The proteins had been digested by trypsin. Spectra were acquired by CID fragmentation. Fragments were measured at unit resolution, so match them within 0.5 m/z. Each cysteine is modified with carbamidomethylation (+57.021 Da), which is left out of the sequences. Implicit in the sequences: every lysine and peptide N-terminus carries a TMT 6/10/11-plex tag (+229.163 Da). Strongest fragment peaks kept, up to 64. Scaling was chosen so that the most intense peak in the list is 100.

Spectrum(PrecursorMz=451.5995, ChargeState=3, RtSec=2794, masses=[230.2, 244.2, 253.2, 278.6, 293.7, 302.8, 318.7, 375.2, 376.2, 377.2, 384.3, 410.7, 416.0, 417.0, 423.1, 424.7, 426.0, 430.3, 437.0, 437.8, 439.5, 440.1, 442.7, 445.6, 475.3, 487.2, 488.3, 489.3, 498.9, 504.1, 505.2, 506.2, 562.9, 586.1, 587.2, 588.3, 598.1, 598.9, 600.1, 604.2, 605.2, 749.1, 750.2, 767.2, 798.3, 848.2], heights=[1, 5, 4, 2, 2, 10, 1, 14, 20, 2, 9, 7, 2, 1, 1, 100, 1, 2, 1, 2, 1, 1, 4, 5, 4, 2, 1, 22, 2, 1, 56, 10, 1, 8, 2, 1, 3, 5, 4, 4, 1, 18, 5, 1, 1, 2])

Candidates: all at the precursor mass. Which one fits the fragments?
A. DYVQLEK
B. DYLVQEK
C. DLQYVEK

Chosen: C (DLQYVEK). The b and y ions that match come to 5 for A, 5 for B and 10 for C.

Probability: 90%
Peak identities: 253.2 -> y2^2, 302.8 -> y3^2, 375.2 -> b4^2 or y4-18^2, 376.2 -> y1, 377.2 -> y1+i, 384.3 -> y4^2, 424.7 -> b5^2, 430.3 -> a2, 445.6 -> precursor-18^3, 489.3 -> b6^2, 505.2 -> y2, 506.2 -> y2+i, 604.2 -> y3, 605.2 -> y3+i, 749.1 -> b4, 750.2 -> b4+i, 848.2 -> b5